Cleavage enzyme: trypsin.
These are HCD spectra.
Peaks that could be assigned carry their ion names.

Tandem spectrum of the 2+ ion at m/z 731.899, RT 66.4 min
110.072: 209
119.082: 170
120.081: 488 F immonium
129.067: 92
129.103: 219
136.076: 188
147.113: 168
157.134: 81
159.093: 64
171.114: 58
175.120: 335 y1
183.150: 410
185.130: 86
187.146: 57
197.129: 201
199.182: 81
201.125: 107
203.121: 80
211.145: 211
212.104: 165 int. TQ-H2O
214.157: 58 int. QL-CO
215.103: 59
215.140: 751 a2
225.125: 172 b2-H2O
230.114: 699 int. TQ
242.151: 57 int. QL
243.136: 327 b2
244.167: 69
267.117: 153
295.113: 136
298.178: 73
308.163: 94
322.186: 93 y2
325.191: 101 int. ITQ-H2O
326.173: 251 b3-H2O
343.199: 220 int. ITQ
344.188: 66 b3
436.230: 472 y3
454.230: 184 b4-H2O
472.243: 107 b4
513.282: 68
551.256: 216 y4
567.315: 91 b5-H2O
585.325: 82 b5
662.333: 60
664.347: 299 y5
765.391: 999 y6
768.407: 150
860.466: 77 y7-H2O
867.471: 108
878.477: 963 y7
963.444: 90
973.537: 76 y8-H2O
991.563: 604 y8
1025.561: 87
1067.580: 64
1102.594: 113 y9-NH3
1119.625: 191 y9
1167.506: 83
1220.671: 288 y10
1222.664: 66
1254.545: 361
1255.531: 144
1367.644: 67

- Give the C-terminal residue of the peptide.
  R (arginine).

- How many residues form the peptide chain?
  Residues: 12.

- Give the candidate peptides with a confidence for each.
  EITQLLTLDNFR (99%)

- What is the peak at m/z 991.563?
  The peak at m/z 991.563 is y8: the last 8 residues (LLTLDNFR), charge 1+.

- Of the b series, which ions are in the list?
  b2, b3, b4 and b5.

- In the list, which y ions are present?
  y1, y2, y3, y4, y5, y6, y7, y8, y9 and y10.

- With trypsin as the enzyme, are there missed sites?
  No site was missed.